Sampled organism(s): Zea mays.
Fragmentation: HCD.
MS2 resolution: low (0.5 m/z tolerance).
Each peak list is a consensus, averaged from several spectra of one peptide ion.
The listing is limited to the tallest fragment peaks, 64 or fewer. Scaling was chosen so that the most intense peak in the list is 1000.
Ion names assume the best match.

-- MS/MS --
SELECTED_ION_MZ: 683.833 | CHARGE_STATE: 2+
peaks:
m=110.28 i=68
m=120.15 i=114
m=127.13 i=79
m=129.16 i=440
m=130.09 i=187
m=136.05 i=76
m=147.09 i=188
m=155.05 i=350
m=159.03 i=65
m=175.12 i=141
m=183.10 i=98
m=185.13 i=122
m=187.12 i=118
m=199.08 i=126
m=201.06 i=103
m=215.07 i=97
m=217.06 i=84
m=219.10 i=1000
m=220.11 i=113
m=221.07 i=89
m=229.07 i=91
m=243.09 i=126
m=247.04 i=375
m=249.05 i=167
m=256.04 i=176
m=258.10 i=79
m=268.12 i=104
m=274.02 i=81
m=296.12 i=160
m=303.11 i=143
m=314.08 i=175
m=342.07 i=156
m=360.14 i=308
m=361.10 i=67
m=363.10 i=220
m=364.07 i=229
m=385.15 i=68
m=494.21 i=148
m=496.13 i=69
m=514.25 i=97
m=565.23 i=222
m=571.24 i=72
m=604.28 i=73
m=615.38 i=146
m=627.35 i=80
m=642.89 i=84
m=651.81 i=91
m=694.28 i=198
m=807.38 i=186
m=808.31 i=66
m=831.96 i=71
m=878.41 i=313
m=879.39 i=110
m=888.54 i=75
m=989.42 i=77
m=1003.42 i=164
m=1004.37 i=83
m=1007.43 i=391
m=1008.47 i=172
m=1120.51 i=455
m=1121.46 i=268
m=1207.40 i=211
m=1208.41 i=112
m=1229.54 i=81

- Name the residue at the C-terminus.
  K (lysine).

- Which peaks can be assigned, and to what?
  147.09  y1 +K
363.10  y3 +SE
494.21  y4 +M
565.23  y5 +A
694.28  y6 +E
807.38  y7 +L
878.41  y8 +A
1007.43  y9 +E
1120.51  y10 +L
247.04  b2 +M[+15.9949]V
360.14  b3 +L
129.16  y1-H2O
258.10  y2-H2O
989.42  y9-H2O
229.07  b2-H2O
342.07  b3-H2O
120.15  a1
219.10  a2
361.10  b3 iso1
808.31  y7 iso1
879.39  y8 iso1
1008.47  y9 iso1
1121.46  y10 iso1

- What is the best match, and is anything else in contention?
  - M[+15.9949]VLEALEAMSEK, near certain

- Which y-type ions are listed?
  y1, y3, y4, y5, y6, y7, y8, y9 and y10.

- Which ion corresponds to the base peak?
  m/z 219.10 represents a2, namely the first 2 residues (MV), charge 1+, minus CO.

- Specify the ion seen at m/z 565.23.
  The annotation at m/z 565.23 is y5, which stands for the last 5 residues (AMSEK), charge 1+.